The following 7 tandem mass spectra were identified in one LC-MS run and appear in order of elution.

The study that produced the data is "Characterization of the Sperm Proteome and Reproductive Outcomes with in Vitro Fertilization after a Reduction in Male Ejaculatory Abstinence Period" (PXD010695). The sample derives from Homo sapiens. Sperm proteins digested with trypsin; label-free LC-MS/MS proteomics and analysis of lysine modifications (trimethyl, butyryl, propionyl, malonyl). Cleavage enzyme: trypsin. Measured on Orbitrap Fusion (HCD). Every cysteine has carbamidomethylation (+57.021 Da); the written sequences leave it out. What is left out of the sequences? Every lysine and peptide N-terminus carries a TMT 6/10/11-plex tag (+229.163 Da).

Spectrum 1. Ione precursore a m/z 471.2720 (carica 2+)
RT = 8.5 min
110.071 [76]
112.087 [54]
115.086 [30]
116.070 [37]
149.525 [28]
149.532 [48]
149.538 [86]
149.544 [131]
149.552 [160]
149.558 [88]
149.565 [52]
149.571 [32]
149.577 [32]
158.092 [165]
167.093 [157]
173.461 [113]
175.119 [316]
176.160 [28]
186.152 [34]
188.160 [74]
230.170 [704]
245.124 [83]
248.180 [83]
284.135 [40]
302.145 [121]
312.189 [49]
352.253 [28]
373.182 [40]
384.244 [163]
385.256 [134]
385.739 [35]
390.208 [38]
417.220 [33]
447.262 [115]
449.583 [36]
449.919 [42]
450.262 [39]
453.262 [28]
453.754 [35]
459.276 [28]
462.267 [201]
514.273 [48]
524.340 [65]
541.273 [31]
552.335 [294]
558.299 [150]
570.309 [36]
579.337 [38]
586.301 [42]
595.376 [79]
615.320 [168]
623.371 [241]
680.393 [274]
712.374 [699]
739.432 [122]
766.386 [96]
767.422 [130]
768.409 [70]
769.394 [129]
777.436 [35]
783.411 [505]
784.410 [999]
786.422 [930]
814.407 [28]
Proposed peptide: PGPAAGSR - firm, 99%
Intensity explained: 38%; Residues whose order the peaks leave open: P3-A4
Fragment assignments: {"230.170": "whole tag", "175.119": "y1", "552.335": "b4", "680.393": "b6", "623.371": "b5", "462.267": "precursor-H2O(2+)", "615.320": "y7", "158.092": "y1-NH3", "384.244": "b2", "558.299": "y6", "767.422": "b7", "739.432": "a7", "302.145": "y3-NH3", "245.124": "y2-NH3", "595.376": "a5", "524.340": "a4", "112.087": "immonium R-NH3", "373.182": "y4-NH3", "390.208": "y4", "541.273": "y6-NH3"}

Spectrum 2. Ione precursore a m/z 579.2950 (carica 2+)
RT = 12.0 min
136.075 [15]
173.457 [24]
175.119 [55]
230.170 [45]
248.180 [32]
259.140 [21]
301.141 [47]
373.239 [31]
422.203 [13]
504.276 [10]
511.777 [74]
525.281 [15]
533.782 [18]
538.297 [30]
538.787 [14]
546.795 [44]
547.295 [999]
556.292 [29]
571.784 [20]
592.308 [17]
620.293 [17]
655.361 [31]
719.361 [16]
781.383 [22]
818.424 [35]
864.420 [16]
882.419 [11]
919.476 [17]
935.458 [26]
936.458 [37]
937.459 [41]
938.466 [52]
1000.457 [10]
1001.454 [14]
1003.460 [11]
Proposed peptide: M(ox)NEVYTR - good, 90%
Intensity explained: 72%; Residues whose order the peaks leave open: N2-E3
Fragment assignments: {"547.295": "precursor-CH4SO(2+)", "175.119": "y1", "230.170": "whole tag", "818.424": "b5-CH4SO", "655.361": "b4-CH4SO", "538.297": "y4", "556.292": "b3-CH4SO", "781.383": "y6", "259.140": "y2-NH3", "620.293": "b3", "919.476": "b6-CH4SO", "864.420": "b5-H2O", "719.361": "b4", "136.075": "immonium Y", "422.203": "y3-NH3", "882.419": "b5"}

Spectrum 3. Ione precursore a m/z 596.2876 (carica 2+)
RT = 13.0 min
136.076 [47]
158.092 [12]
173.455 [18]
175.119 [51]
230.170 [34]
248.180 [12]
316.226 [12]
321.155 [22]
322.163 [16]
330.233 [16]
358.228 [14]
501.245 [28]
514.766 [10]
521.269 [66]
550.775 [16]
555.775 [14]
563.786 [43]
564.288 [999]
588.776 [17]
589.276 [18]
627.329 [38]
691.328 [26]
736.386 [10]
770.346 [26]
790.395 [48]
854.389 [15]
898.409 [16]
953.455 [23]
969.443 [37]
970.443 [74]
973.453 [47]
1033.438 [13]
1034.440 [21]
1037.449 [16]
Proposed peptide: QGM(ox)EYYR - good, 90%
Intensity explained: 75%; Residues whose order the peaks leave open: G2-E4
Fragment assignments: {"564.288": "precursor-CH4SO(2+)", "175.119": "y1", "790.395": "b5-CH4SO", "136.076": "immonium Y", "627.329": "b4-CH4SO", "230.170": "whole tag", "501.245": "y3", "770.346": "y6-CH4SO", "691.328": "b4", "953.455": "b6-CH4SO", "321.155": "y2-NH3", "330.233": "a1", "854.389": "b5", "358.228": "b1", "158.092": "y1-NH3"}

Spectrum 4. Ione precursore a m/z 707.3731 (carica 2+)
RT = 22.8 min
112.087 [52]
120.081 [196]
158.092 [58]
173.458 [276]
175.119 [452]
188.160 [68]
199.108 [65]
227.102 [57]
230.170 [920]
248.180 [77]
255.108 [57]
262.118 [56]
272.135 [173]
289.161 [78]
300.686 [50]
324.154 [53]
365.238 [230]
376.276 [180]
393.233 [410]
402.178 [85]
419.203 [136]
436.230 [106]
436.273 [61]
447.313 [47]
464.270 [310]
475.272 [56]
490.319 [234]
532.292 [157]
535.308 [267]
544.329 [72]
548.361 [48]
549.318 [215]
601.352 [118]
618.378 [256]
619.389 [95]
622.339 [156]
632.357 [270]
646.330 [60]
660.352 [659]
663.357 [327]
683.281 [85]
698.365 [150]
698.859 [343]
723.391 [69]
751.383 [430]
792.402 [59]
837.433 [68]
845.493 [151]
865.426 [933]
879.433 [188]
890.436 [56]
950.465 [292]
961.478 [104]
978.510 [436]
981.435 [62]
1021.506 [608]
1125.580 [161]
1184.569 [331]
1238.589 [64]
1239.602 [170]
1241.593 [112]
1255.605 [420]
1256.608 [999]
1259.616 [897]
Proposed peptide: YAASENIFNR - firm, 99%
Intensity explained: 57%; Residues whose order the peaks leave open: none
Fragment assignments: {"865.426": "b6", "230.170": "whole tag", "1021.506": "y9", "175.119": "y1", "978.510": "b7", "751.383": "b5", "393.233": "b1", "698.859": "precursor-NH3(2+)", "663.357": "y5", "464.270": "b2", "950.465": "y8", "535.308": "b3", "365.238": "a1", "549.318": "y4", "120.081": "immonium F", "879.433": "y7", "272.135": "y2-NH3", "1125.580": "b8", "532.292": "y4-NH3", "622.339": "b4", "698.365": "precursor-H2O(2+)", "419.203": "y3-NH3", "436.230": "y3", "961.478": "b7-NH3", "289.161": "y2", "723.391": "a5", "837.433": "a6", "436.273": "a2", "646.330": "y5-NH3", "792.402": "y6", "158.092": "y1-NH3", "262.118": "internal-FN", "112.087": "immonium R-NH3"}

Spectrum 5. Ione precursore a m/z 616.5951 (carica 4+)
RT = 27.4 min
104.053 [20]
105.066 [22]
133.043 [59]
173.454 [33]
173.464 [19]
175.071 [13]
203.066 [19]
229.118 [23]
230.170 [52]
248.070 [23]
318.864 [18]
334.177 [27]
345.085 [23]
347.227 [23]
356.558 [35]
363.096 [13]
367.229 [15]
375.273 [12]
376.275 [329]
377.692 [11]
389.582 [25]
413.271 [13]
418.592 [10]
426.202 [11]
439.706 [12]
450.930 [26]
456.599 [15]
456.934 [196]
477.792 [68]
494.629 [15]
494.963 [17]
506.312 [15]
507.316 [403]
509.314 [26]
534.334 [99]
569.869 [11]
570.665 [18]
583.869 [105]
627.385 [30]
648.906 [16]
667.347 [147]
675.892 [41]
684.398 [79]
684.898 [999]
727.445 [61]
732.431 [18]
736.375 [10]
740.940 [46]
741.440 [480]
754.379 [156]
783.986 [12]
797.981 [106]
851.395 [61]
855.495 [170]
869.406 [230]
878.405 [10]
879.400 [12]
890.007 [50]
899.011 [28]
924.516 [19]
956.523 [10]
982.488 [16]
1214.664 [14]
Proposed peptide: HTKEIVSDLIDSCMK - firm, 99%
Intensity explained: 89%; Residues whose order the peaks leave open: T2-K3
Fragment assignments: {"684.898": "b8(2+)", "741.440": "b9(2+)", "507.316": "y2", "376.275": "y1", "869.406": "y5", "456.934": "b8(3+)", "855.495": "b11(2+)", "754.379": "y4", "667.347": "y3", "797.981": "b10(2+)", "583.869": "b6(2+)", "534.334": "b5(2+)", "477.792": "b4(2+)", "851.395": "y5-H2O", "133.043": "immonium C(cam)", "230.170": "whole tag", "890.007": "b12-H2O(2+)", "675.892": "b8-H2O(2+)", "356.558": "b5(3+)", "627.385": "b7(2+)", "899.011": "b12(2+)", "334.177": "y3(2+)", "389.582": "b6(3+)", "345.085": "internal-DSC-H2O", "229.118": "internal-DL", "248.070": "internal-SC", "104.053": "immonium M", "203.066": "internal-SD", "570.665": "b11(3+)", "318.864": "b4(3+)", "732.431": "b9-H2O(2+)", "494.963": "b9(3+) isotope", "982.488": "y6", "494.629": "b9(3+)", "367.229": "b1", "363.096": "internal-DSC", "175.071": "internal-SD-CO", "413.271": "b3(2+)", "426.202": "y5-H2O(2+)", "377.692": "y4(2+)", "418.592": "b7(3+)", "736.375": "y4-H2O"}

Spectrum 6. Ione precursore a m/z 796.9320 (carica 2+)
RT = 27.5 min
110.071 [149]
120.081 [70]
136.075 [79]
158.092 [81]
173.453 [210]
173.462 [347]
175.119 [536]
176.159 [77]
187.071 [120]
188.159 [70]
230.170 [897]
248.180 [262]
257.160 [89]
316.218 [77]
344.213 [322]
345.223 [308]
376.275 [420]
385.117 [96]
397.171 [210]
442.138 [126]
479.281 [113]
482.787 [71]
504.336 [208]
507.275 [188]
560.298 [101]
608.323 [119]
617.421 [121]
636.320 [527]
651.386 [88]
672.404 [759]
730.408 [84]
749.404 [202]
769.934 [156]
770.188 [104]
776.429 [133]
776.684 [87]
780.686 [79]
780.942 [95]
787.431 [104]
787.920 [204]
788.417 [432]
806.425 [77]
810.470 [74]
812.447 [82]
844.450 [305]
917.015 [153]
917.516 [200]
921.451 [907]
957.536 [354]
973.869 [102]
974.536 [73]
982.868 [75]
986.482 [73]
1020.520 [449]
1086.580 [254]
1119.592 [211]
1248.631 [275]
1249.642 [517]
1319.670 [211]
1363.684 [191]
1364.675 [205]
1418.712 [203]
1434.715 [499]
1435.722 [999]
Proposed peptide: NYELGDVVEAVR - firm, 99%
Intensity explained: 57%; Residues whose order the peaks leave open: none
Fragment assignments: {"921.451": "b6", "230.170": "whole tag", "672.404": "y6", "175.119": "y1", "636.320": "b3", "1249.642": "y11", "1020.520": "b7", "788.417": "precursor-NH3(2+)", "957.536": "y9", "344.213": "b1", "345.223": "y3", "844.450": "y8", "1248.631": "b9", "1086.580": "y10", "1319.670": "b10", "1119.592": "b8", "787.920": "precursor-H2O(2+)", "749.404": "b4", "507.275": "b2", "608.323": "a3", "787.431": "y7", "257.160": "y2-NH3", "158.092": "y1-NH3", "136.075": "immonium Y", "316.218": "a1", "806.425": "b5"}

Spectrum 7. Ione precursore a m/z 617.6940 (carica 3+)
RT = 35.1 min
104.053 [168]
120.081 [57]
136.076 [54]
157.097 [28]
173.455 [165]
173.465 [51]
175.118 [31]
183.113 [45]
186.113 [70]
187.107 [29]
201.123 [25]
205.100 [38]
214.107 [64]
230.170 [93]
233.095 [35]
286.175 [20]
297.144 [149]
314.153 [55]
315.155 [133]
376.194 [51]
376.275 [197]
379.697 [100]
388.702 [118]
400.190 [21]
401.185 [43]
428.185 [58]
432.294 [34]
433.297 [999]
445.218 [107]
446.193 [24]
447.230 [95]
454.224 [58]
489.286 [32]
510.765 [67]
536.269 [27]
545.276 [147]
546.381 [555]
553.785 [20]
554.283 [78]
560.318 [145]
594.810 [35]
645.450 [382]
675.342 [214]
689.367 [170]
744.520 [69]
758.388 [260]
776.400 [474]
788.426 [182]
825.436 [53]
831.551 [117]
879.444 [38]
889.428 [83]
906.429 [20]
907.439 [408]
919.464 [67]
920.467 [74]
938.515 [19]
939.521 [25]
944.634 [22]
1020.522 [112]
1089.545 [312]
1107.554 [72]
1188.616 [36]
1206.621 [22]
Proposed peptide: TSAAESMISVVLGK - firm, 99%
Intensity explained: 65%; Residues whose order the peaks leave open: T1-A3
Fragment assignments: {"433.297": "y2", "546.381": "y3", "776.400": "b6", "907.439": "b7", "645.450": "y4", "1089.545": "b9-H2O", "758.388": "b6-H2O", "376.275": "y1", "689.367": "b5", "104.053": "immonium M", "560.318": "b4", "831.551": "y6", "1020.522": "b8", "230.170": "whole tag", "889.428": "b7-H2O", "1107.554": "b9", "744.520": "y5", "183.113": "internal-IS-H2O", "879.444": "a7", "1188.616": "b10-H2O", "489.286": "b3", "187.107": "internal-SV", "201.123": "internal-IS", "1206.621": "b10", "944.634": "y7", "286.175": "internal-SVV"}